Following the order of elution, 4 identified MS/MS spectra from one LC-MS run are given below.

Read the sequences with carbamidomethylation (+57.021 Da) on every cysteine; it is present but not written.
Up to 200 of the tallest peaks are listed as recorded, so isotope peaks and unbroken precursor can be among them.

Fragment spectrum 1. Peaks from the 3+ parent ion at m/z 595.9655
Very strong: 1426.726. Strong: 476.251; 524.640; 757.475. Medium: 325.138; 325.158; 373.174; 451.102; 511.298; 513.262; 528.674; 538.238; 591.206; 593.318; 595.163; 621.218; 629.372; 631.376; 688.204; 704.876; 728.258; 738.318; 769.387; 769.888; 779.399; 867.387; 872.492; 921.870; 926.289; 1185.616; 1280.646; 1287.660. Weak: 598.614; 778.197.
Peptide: MVEPGSPSEDKTQKPR
P(correct): 90%
Modified residues: none; Error: +1.1 ppm
Peak identities: 1426.73 = y13 | 757.48 = y6 | 769.89 = y14-NH3²⁺ | 373.17 = internal-EDK | 593.32 = y10²⁺ | 511.30 = y4-NH3 | 769.39 = y14-H2O²⁺ | 872.49 = y7 | 629.37 = y5 | 1185.62 = y10

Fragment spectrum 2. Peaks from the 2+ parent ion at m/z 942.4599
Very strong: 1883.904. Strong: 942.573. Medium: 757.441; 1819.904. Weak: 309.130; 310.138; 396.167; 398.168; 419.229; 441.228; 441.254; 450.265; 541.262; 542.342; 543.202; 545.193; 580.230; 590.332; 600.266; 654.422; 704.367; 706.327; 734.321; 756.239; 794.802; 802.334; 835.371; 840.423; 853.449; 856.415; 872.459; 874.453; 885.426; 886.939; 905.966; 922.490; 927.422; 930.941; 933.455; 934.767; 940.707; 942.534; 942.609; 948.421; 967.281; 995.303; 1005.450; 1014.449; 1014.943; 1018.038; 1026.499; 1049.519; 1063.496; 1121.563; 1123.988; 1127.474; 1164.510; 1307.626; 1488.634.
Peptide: GGHGSM(+15.99)PSATIDPVLMAAR
P(correct): 90%
Modified residues: oxidation on M6; Error: +1.2 ppm
Peak identities: 1883.90 = p | 757.44 = y7 | 543.20 = b6 | 309.13 = b4 | 933.46 = p-H2O²⁺ | 396.17 = b5 | 885.43 = y17²⁺ | 835.37 = b10-CH4SO | 872.46 = y8 | 1127.47 = b12 | 734.32 = b9-CH4SO

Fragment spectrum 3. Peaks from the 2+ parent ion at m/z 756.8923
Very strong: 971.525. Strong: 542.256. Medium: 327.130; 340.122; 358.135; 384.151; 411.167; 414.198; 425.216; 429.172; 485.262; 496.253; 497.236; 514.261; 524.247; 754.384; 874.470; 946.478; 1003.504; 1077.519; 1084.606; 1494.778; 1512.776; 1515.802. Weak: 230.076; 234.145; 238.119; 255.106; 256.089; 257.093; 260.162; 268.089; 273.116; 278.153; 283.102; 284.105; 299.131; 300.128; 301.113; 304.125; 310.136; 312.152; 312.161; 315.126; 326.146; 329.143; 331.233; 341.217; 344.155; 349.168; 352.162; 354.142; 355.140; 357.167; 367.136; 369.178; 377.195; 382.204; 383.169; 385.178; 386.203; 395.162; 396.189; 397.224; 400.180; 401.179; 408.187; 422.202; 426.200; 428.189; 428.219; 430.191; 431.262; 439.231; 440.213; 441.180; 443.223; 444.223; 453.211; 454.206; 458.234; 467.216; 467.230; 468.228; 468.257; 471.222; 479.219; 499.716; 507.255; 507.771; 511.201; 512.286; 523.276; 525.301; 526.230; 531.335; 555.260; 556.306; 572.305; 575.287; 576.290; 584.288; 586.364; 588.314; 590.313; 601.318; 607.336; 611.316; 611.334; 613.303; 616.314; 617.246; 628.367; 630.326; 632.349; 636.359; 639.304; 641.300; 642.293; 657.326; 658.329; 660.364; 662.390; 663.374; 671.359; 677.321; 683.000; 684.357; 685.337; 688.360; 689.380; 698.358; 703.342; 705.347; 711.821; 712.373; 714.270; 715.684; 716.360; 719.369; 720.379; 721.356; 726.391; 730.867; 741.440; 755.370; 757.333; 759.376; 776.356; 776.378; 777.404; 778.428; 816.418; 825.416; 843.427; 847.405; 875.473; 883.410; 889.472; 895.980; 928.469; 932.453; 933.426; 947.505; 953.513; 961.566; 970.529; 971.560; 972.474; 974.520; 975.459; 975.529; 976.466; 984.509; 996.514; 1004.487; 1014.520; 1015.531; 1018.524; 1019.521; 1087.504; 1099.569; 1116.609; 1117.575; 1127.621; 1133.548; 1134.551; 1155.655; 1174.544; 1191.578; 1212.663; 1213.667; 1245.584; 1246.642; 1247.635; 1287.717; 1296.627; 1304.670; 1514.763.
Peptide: GQENLPAGACIIAAK
P(correct): 90%
Modified residues: only the fixed ones; Error: -4.3 ppm
Peak identities: 971.53 = y10 | 542.26 = b5 | 524.25 = b5-H2O | 429.17 = b4 | 1084.61 = y11 | 874.47 = y9 | 1512.78 = p | 875.47 = y9+i | 315.13 = b3 | 719.37 = y14-H2O²⁺ | 639.30 = b6

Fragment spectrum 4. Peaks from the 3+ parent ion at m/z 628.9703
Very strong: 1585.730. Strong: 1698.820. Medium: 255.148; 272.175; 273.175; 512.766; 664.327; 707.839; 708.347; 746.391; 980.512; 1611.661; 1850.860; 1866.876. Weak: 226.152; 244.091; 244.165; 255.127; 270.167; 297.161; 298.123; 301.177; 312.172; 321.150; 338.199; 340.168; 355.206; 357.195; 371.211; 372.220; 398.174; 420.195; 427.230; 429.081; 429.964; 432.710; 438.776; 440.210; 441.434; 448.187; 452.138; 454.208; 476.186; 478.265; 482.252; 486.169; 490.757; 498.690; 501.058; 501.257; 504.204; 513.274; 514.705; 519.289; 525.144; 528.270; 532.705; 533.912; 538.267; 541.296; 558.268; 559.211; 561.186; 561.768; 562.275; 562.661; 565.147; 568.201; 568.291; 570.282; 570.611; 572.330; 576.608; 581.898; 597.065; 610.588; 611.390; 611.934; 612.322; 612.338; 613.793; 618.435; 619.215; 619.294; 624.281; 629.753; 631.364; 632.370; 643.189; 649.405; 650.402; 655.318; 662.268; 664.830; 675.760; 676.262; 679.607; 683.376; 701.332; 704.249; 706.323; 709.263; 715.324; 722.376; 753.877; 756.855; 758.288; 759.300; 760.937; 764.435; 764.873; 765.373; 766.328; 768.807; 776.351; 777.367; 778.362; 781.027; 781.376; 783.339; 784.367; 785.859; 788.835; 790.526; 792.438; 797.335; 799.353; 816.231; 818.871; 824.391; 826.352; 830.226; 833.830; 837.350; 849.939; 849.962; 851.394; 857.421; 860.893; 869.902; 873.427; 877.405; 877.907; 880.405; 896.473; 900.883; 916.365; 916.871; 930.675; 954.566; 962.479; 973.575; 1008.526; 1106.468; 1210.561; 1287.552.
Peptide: WLGNSTSDNFDLFGRR
P(correct): 90%
Modified residues: none; Error: -1.3 ppm
Peak identities: 1585.73 = y14 | 1698.82 = y15 | 746.39 = y6-NH3 | 512.77 = y8²⁺ | 707.84 = y12²⁺ | 664.33 = y11²⁺ | 708.35 = y12²⁺+i | 272.18 = a2 | 357.20 = b3 | 371.21 = y3-NH3 | 613.79 = y10²⁺ | 764.87 = y13²⁺ | 562.28 = y9-NH3²⁺+i | 561.77 = y9-NH3²⁺ | 784.37 = y14-H2O²⁺ | 570.28 = y9²⁺ | 558.27 = b5 | 664.83 = y11²⁺+i | 631.36 = y5-NH3 | 765.37 = y13²⁺+i | 454.21 = b4-NH3 | 655.32 = y11-H2O²⁺

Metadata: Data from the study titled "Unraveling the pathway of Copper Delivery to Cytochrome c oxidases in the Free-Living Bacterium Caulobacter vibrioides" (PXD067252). The specimen is from Caulobacter vibrioides NA1000. Recorded for this sample: strain: NA1000; material: whole cells. Protease used: trypsin. The experiment used timsTOF Pro as its mass spectrometer.